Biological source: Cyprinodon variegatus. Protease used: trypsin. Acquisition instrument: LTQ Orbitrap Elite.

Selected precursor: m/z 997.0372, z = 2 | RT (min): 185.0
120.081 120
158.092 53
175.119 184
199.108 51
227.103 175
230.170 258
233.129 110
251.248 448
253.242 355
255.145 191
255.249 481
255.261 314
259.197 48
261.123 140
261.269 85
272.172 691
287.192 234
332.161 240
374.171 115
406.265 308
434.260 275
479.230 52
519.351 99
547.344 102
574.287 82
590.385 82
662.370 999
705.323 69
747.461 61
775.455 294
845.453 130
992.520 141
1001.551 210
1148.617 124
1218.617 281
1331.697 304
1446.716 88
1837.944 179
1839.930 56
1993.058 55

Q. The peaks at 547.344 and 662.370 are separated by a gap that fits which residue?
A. Gap: 115.026 | Match: aspartate (D) | Residue mass: 115.027

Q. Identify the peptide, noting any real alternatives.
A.
  (+229.16)-GFIDLPEFPYALEPR	0.99

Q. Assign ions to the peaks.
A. b4 = 662.370 | y2 = 272.172 | a2 = 406.265 | y11 = 1331.697 | b5 = 775.455 | y10 = 1218.617 | b2 = 434.260 | cleaved tag = 230.170 | int PYA = 332.161 | b1 = 287.192 | b7 = 1001.551 | y2-NH3 = 255.145 | y1 = 175.119 | int PE = 227.103 | y8 = 992.520 | int PY = 261.123 | y7 = 845.453 | b8 = 1148.617 | immonium F = 120.081 | int PEF = 374.171 | int PY-CO = 233.129 | b3 = 547.344 | a3 = 519.351 | y12 = 1446.716 | int PYALE = 574.287 | int PEFPYA = 705.323 | a5 = 747.461 | precursor = 1993.058 | y1-NH3 = 158.092 | int FPYA = 479.230 | int PE-CO = 199.108 | a1 = 259.197

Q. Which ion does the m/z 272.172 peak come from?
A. mz=272.172; ion=y2; description=the last 2 residues (PR), charge 1+

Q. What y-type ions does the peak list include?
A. y1, y2, y7, y8, y10, y11 and y12.

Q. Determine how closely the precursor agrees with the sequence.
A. Compared with the calculated m/z (997.0353), the error amounts to +2.0 ppm.

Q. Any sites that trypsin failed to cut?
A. There are none.